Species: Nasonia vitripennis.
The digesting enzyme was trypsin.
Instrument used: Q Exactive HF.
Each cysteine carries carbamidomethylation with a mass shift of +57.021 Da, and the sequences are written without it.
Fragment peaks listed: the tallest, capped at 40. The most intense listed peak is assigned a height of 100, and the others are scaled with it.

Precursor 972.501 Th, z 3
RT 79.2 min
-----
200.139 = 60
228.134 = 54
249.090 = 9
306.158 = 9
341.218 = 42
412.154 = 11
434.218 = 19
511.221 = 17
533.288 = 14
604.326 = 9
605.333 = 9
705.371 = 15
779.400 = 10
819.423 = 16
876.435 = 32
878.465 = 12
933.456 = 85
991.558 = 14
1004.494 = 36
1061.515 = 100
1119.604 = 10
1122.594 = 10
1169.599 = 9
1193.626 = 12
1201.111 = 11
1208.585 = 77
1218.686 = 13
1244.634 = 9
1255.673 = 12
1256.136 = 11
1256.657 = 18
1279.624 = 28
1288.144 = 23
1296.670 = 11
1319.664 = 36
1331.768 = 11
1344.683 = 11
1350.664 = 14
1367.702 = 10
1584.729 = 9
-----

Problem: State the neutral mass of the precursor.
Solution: Neutral mass: 2914.481 Da; formula: (m/z − 1.00728) × 3.

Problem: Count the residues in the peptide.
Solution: Its length is 29 residues.

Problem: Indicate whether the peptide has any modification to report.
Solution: Yes, record oxidation on M15.

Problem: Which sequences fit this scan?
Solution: NLISSPLSAHVVLSM[+15.9949]AAFGAGGNTAVQMR 99%

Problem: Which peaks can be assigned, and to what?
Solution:
| m/z | ion |
|---|---|
| 1061.52 | y11 |
| 933.46 | y9 |
| 1208.59 | y12 |
| 200.14 | a2 |
| 228.13 | b2 |
| 341.22 | b3 |
| 1004.49 | y10 |
| 876.44 | y8 |
| 1279.62 | y13 |
| 1288.14 | y26^2 |
| 434.22 | y3 |
| 819.42 | y7 |
| 705.37 | y6 |
| 533.29 | y4 |
| 1350.66 | y14 |
| 1218.69 | b12 |
| 1331.77 | b13 |
| 1256.14 | y26-CH4SO^2 |
| 1344.68 | y27^2 |
| 1296.67 | b27-H2O^2 |
| 1201.11 | y24^2 |
| 1244.63 | y25^2 |
| 604.33 | y5 |
| 306.16 | y2 |
| 1584.73 | y16 |

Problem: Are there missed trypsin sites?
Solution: No missed cleavages.

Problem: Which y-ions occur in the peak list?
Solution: y2, y3, y4, y5, y6, y7, y8, y9, y10, y11, y12, y13, y14, y16, y24, y25, y26 and y27.

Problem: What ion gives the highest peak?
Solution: It is y11 at m/z 1061.515: the last 11 residues (GAGGNTAVQMR), charge 1+.